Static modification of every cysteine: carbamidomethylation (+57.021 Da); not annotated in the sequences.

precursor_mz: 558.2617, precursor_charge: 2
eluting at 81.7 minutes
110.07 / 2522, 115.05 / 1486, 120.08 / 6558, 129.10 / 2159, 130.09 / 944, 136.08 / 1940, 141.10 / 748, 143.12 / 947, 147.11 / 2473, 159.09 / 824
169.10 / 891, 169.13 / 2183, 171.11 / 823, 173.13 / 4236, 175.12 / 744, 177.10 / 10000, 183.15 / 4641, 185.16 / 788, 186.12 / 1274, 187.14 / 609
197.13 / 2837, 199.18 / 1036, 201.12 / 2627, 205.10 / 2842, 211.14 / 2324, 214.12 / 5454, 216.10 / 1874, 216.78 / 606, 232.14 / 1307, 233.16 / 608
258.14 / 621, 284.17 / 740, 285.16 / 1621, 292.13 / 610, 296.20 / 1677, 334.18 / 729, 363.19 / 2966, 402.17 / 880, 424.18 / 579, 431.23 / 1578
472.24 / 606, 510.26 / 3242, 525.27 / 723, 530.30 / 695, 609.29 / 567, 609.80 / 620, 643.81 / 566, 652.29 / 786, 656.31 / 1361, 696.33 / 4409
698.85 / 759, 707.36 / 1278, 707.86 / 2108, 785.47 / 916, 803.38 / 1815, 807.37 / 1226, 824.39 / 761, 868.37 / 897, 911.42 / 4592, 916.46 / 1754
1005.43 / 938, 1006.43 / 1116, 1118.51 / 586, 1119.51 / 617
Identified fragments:
147.11  y1 +K
363.19  y3 +SE
510.26  y4 +F
696.33  y5 +W
824.39  y6 +Q
911.42  y7 +S
205.10  b2 +GF
292.13  b3 +S
129.10  y1-H2O
130.09  y1-NH3
258.14  y2-H2O
807.37  y6-NH3
402.17  b4-H2O
177.10  a2
120.08  immonium F
159.09  immonium W
Suggested sequence: GFSQWFSEK (firm, 99%)
Elemental formula: C53H70N12O15
Theoretical neutral mass: 1114.5084 Da
Mass error: +0.4 ppm
Cleavages seen: 6 of 8
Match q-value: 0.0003
Species: Phaffia rhodozyma
Order not fixed by the main ion series: G1-F2, S7-E8

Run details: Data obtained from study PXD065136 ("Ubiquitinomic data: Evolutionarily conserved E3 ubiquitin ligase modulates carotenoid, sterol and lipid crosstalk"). Species: Phaffia rhodozyma. Sample conditions: strain: CBS 6938; material: cells; time: 12 h culture; extract: K-ε-GG ubiquitin remnant peptide enrichment. The protease here was trypsin. Run on Q Exactive HF-X, fragmented with HCD.